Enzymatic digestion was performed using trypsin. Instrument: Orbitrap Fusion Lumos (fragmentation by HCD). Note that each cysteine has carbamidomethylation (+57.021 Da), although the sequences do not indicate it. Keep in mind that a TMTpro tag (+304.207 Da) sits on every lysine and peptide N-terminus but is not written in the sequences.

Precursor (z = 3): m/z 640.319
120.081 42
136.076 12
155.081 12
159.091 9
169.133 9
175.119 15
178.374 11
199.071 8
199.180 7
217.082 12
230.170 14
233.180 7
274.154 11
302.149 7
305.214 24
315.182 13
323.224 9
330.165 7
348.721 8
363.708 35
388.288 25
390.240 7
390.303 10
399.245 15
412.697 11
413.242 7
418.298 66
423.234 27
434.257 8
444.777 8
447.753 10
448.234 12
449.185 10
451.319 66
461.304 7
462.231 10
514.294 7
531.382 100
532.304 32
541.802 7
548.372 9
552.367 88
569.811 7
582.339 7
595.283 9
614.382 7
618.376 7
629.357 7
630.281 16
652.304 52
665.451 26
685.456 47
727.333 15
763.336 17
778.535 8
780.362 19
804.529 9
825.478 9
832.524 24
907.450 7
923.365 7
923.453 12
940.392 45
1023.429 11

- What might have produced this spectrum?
  IIPGFM[Oxidation]CQGGDFTR (0.99)

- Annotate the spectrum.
  531.382 b2, 418.298 b1, 652.304 y6, 685.456 b4, 940.392 y8, 120.081 imm(F), 423.234 y3, 832.524 b5, 305.214 tag ion, 780.362 y7, 763.336 y7-NH3, 175.119 y1, 155.081 int. PG, 1023.429 y9-CH4SO, 390.303 a1, 449.185 int. PGFM[Oxidation], 804.529 a5, 595.283 y5, 302.149 int. PGF, 923.365 y8-NH3